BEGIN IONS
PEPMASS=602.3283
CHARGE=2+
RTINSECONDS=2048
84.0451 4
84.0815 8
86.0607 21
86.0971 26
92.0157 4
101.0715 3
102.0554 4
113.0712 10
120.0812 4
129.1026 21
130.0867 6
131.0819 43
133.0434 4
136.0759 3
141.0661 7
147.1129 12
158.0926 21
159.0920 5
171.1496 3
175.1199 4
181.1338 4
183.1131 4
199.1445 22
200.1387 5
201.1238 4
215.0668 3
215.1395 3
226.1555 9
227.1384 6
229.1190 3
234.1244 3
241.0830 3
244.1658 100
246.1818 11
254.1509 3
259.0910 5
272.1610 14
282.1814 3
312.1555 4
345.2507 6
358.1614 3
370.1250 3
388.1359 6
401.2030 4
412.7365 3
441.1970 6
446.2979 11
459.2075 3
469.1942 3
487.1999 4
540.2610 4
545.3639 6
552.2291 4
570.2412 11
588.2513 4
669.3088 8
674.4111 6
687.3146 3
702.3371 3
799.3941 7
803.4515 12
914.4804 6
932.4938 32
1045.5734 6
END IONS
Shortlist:
#1 [+57.0215]-TLEEEVTVVK 80%
Fragment ions: 147.1129 = y1, 246.1818 = y2, 345.2507 = y3, 446.2979 = y4, 545.3639 = y5, 674.4111 = y6, 803.4515 = y7, 932.4938 = y8, 1045.5734 = y9, 272.1610 = b2, 401.2030 = b3, 129.1026 = y1-H2O, 130.0867 = y1-NH3, 914.4804 = y8-H2O, 254.1509 = b2-H2O, 131.0819 = a1, 244.1658 = a2, 171.1496 = internal VV-CO, 183.1131 = internal VT-H2O, 199.1445 = internal VV, 201.1238 = internal VT, 229.1190 = internal EV, 241.0830 = internal EE-H2O, 259.0910 = internal EE, 358.1614 = internal EEV, 370.1250 = internal EEE-H2O, 388.1359 = internal EEE, 459.2075 = internal EEVT, 84.0451 = E-H2O immonium, 84.0815 = K-NH3 immonium, 86.0971 = L/I immonium, 102.0554 = E immonium

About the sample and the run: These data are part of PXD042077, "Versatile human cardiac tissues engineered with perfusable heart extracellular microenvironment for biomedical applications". Sample origin: Sus scrofa domesticus. Sample details: material: decellularized heart extracellular matrix hydrogel. Digestion protease: trypsin. How were the spectra acquired? On Q Exactive HF, using HCD.